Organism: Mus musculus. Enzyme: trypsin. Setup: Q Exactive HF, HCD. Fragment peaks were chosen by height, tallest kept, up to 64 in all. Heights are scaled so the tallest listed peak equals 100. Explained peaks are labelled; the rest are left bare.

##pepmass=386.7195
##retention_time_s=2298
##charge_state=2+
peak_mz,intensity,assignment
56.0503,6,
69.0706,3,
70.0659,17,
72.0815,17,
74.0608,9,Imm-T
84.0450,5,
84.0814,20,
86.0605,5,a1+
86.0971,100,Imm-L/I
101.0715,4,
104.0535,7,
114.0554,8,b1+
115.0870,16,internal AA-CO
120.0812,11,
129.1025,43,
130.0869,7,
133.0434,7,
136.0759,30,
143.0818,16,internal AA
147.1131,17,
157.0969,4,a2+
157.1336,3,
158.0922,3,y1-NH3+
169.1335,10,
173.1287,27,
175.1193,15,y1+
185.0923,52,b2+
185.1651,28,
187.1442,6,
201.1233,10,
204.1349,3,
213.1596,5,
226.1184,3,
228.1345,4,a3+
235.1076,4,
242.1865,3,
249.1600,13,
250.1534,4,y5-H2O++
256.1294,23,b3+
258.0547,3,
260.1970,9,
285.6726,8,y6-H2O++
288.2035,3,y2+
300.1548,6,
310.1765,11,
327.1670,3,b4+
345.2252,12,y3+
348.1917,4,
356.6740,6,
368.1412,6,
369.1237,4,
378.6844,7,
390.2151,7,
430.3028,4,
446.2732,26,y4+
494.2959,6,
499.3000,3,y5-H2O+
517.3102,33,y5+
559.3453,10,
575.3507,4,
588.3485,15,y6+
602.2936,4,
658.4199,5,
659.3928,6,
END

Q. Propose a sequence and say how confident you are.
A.
1. (ac)-AAAATGLR: 99%

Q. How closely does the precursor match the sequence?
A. Taking 386.7192 as the calculated m/z, the error equals +0.7 ppm.

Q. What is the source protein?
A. NADH dehydrogenase [ubiquinone] 1 alpha subcomplex subunit 6 (Ndufa6, Q9CQZ5), residues 2 to 9.

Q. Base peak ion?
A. Identity of m/z 86.0971: Imm-L/I - the immonium ion of leucine or isoleucine.

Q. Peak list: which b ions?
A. b1, b2, b3 and b4.